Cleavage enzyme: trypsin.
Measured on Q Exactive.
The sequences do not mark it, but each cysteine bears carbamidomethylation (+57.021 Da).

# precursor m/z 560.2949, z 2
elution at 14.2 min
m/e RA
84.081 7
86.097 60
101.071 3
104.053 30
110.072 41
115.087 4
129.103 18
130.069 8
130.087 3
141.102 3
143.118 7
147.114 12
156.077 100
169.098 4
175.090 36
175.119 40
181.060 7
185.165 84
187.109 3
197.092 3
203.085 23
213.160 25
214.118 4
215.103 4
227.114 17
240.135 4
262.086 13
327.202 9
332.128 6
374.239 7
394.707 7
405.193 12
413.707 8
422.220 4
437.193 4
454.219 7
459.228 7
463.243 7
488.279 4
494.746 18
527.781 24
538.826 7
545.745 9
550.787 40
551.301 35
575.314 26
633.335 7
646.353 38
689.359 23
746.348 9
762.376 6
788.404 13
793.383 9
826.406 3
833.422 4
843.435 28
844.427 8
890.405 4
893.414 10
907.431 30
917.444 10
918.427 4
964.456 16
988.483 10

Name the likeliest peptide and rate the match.
IVNM(ox)ASNAGVK
Confidence: 0.99
Next best: none in contention

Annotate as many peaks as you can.
147.114 is y1 +K | 374.239 is y4 +AGV | 488.279 is y5 +N | 575.314 is y6 +S | 646.353 is y7 +A | 793.383 is y8 +M(ox) | 907.431 is y9 +N | 454.219 is y9²⁺ | 213.160 is b2 +IV | 327.202 is b3 +N | 746.348 is b7 | 129.103 is y1-H2O | 130.087 is y1-NH3 | 843.435 is y9-CH4SO | 890.405 is y9-NH3 | 422.220 is y9-CH4SO²⁺ | 988.483 is y10-H2O | 494.746 is y10-H2O²⁺ | 185.165 is a2 | 84.081 is Imm-K-NH3 | 86.097 is Imm-L/I | 104.053 is Imm-M

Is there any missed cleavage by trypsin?
None.

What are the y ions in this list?
y1, y4, y5, y6, y7, y8 and y9.